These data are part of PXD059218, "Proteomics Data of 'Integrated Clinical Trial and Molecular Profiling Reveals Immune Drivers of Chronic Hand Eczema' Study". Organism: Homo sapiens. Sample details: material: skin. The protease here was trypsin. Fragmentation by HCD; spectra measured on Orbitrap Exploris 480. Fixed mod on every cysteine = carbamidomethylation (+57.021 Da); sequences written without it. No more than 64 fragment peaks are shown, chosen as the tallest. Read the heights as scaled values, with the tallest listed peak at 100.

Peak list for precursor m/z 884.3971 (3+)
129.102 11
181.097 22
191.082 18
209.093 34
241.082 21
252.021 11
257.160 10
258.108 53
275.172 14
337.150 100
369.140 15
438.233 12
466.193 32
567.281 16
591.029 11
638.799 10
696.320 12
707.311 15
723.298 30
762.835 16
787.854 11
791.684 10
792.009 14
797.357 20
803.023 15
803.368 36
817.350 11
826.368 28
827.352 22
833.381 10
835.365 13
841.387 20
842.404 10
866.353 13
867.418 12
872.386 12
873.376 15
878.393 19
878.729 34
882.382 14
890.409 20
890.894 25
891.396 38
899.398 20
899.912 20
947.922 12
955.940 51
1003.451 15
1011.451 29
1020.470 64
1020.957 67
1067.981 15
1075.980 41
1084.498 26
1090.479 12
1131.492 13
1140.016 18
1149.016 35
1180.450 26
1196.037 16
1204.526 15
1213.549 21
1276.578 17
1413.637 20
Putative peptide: EPQEQELQQQHWEQHEEYQK
Confidence: very strong
Modifications: none
Calculated mass: 2650.1684 Da
Precursor mass error: +0.4 ppm
Cleavages seen: 15 of 19
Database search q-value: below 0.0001
Species: Homo sapiens
Neutral mass: 2650.169 Da
Peak identities: 275.172 is y2 | 438.233 is y3 | 567.281 is y4 | 696.320 is y5 | 833.381 is y6 | 1090.479 is y8 | 1276.578 is y9 | 1413.637 is y10 | 707.311 is y10^2+ | 835.365 is y12^2+ | 899.398 is y13^2+ | 955.940 is y14^2+ | 1020.470 is y15^2+ | 1084.498 is y16^2+ | 1149.016 is y17^2+ | 841.387 is y19^3+ | 129.102 is y1-18 | 257.160 is y2-18 | 762.835 is y11-17^2+ | 826.368 is y12-18^2+ | 890.409 is y13-18^2+ | 890.894 is y13-17^2+ | 1011.451 is y15-18^2+ | 1075.980 is y16-17^2+ | 1140.016 is y17-18^2+ | 1204.526 is y18-17^2+ | 209.093 is b2-18 | 337.150 is b3-18 | 466.193 is b4-18 | 723.298 is b6-18 | 878.393 is precursor-18^3+ | 878.729 is precursor-17^3+ | 258.108 is int. QE | 891.396 is y13-17^2+ iso1